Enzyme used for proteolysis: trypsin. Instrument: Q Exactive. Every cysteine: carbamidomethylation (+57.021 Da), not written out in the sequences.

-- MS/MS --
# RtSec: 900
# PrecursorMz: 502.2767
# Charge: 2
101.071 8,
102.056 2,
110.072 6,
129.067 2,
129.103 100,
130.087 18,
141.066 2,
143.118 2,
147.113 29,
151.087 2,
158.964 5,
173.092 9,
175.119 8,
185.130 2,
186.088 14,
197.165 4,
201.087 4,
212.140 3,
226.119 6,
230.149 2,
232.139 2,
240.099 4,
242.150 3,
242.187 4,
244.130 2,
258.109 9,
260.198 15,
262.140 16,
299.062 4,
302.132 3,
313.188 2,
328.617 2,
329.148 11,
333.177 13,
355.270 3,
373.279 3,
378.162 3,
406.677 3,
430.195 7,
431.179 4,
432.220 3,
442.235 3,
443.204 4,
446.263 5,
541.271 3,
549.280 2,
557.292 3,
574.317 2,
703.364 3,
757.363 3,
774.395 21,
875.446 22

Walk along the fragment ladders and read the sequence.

The precursor at m/z 502.2767 with charge 2+ has a neutral mass of 1002.539 Da.

y series from the C-terminal end, starting value H2O + H+ (19.018):
y1 147.113: +128.095 = K
y2 262.140: +115.027 = D
y3 333.177: +71.037 = A
y4 446.263: +113.086 = L/I
y5 574.317: +128.054 = Q
y6 703.364: +129.047 = E
y7 774.395: +71.031 = A
y8 875.446: +101.051 = T
Delta mass, final y ion to intact peptide (MH+): 128.10 = K

The spectrum matches KTAEQIADK, whose calculated mass is 1002.535 Da. The steps do not tell L from I, so the letters chosen there are not shown by the ladders.

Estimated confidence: near certain, 99%
Peak identities: 129.103 (y1-H2O), 147.113 (y1), 875.446 (y8), 774.395 (y7), 130.087 (y1-NH3), 262.140 (y2), 333.177 (y3), 329.148 (internal-AEQ), 101.071 (imm Q), 430.195 (internal-TAEQ), 446.263 (y4), 557.292 (y5-NH3), 757.363 (y7-NH3), 212.140 (b2-H2O), 703.364 (y6), 574.317 (y5), 244.130 (y2-H2O), 102.056 (imm E), 313.188 (internal-QIA), 230.149 (b2)